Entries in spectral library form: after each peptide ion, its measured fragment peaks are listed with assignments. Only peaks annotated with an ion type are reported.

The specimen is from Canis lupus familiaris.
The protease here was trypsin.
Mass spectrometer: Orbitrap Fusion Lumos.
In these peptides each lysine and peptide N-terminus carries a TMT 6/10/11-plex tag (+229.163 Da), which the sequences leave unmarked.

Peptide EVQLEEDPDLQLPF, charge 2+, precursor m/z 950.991
102.0548 32 immonium E
213.0867 420 internal DP
230.1703 168 whole tag
242.1502 61 internal QL
263.1388 999 y(2)
326.1707 103 internal PDL
328.1156 117 internal DPD
359.2129 272 b(1)
376.2245 54 y(3)
454.2290 87 internal PDLQ
458.2821 208 b(2)
558.3453 60 a(3)
586.3402 569 b(3)
699.4228 243 b(4)
800.4708 67 a(5)
828.4670 311 b(5)
957.5132 246 b(6)
1054.5243 96 b(7)-18
1072.5389 724 b(7)
1284.6193 293 b(9)
How sure: high

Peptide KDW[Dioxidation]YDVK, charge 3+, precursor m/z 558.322
230.1698 734 whole tag
351.7311 319 b(2)^2+
376.2757 378 y(1)
460.7665 138 b(3)^2+
475.3439 509 y(2)
552.3169 72 precursor-18^3+
590.3707 107 y(3)
753.4395 86 y(4)
954.4814 163 y(5)-17
971.5045 154 y(5)
1086.5372 83 y(6)
1198.6144 999 b(5)
How sure: fairly high

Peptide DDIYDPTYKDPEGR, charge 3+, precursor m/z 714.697
136.0757 56 immonium Y
158.0923 25 y(1)-17
175.1191 88 y(1)
199.1082 22 internal PT
227.1027 37 internal PE
230.1704 330 whole tag
232.1405 273 y(2)
345.1980 45 b(1)
440.2264 44 y(4)-18
458.2363 999 y(4)
460.2249 355 b(2)
473.2943 26 internal KD
545.3113 31 a(3)
547.2973 24 y(7)^2+
573.2631 31 y(5)
573.3086 122 b(3)
636.3560 51 internal YKD
719.4280 23 internal PTYK
736.3726 101 b(4)
834.4572 393 internal PTYKD
851.4000 691 b(5)
1291.6874 544 y(9)
1684.8495 244 b(10)
How sure: high

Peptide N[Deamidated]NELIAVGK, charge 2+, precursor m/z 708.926
230.1703 663 whole tag
244.0931 63 internal NE
345.1977 999 b(1)
376.2764 205 y(1)
433.2984 374 y(2)
459.2400 73 b(2)
532.3674 171 y(3)
560.2896 96 a(3)
588.2845 255 b(3)
603.4058 379 y(4)
673.3745 100 a(4)
701.3699 293 b(4)
716.4892 163 y(5)
786.4563 94 a(5)
814.4554 203 b(5)
829.5742 96 y(6)
885.4915 239 b(6)
984.5568 133 b(7)
1072.6613 392 y(8)
How sure: high

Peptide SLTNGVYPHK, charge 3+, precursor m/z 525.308
110.0713 34 immonium H
136.0757 308 immonium Y
172.0718 13 internal NG
207.1242 45 internal PH-28
230.1705 178 whole tag
235.1191 94 internal PH
261.1240 12 internal YP
289.2073 12 a(1)
317.2028 46 b(1)
359.2489 13 y(1)-17
376.2761 504 y(1)
387.2302 24 y(4)^2+
398.1843 11 internal YPH
402.2907 20 a(2)
430.2867 113 b(2)
495.3245 16 y(2)-18
503.3411 11 a(3)
513.3345 880 y(2)
531.3351 118 b(3)
592.3767 12 y(3)-18
610.3885 801 y(3)
617.3831 23 a(4)
627.3652 18 b(4)-18
645.3781 131 b(4)
674.4047 61 a(5)
684.3874 16 b(5)-18
702.3994 999 b(5)
773.4686 292 a(6)
784.4430 25 b(6)-17
801.4675 436 b(6)
936.5353 37 a(7)
964.5314 91 b(7)
How sure: high

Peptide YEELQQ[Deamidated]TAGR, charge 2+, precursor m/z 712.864
136.0751 76 immonium Y
158.0919 217 y(1)-17
173.0921 67 internal TA
175.1184 376 y(1)
215.1132 276 y(2)-17
230.1696 927 whole tag
258.1083 79 internal QQ[Deamidated]
286.1504 117 y(3)-17
365.2384 260 a(1)
393.2333 299 b(1)
404.2245 421 y(4)
494.2809 200 a(2)
522.2755 399 b(2)
533.2679 143 y(5)
623.3232 204 a(3)
651.3184 999 b(3)
661.3262 231 y(6)
703.8562 186 precursor-18^2+
736.4088 140 a(4)
764.4015 817 b(4)
774.4109 317 y(7)
892.4620 553 b(5)
903.4529 277 y(8)
993.5073 102 a(6)
1021.5021 357 b(6)
1032.4982 324 y(9)
1104.5385 100 b(7)-18
How sure: high